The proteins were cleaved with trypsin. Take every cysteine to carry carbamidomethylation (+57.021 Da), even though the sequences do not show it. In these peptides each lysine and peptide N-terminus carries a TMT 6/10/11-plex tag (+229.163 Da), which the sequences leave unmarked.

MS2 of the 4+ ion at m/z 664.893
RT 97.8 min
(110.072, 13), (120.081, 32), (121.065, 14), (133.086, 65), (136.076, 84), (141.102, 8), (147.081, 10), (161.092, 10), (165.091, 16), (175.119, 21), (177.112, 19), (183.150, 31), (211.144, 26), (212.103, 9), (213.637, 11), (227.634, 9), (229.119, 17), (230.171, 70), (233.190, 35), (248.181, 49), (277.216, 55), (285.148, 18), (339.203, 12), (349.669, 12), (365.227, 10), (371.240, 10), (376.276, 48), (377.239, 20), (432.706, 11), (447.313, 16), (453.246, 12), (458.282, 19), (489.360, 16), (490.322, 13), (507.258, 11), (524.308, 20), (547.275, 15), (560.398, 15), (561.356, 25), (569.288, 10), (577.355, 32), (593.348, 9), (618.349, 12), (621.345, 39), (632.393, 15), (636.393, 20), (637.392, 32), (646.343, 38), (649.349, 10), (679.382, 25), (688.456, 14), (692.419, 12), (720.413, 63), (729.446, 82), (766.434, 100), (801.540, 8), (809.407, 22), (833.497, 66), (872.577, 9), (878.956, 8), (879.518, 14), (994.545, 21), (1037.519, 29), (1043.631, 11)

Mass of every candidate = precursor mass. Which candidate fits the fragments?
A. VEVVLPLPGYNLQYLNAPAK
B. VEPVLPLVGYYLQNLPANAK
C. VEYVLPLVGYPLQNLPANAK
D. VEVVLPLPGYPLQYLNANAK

Answer: C, VEYVLPLVGYPLQNLPANAK.

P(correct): 99%
Labelled peaks:
136.076: Imm-Y
230.171: cleaved tag
339.203: int PLQ
365.227: y5^2
376.276: y1
447.313: y2
453.246: int PLQN
458.282: b2
561.356: y3
593.348: a3
621.345: b3
632.393: y4
692.419: a4
720.413: b4
729.446: y5
833.497: b5
1043.631: b7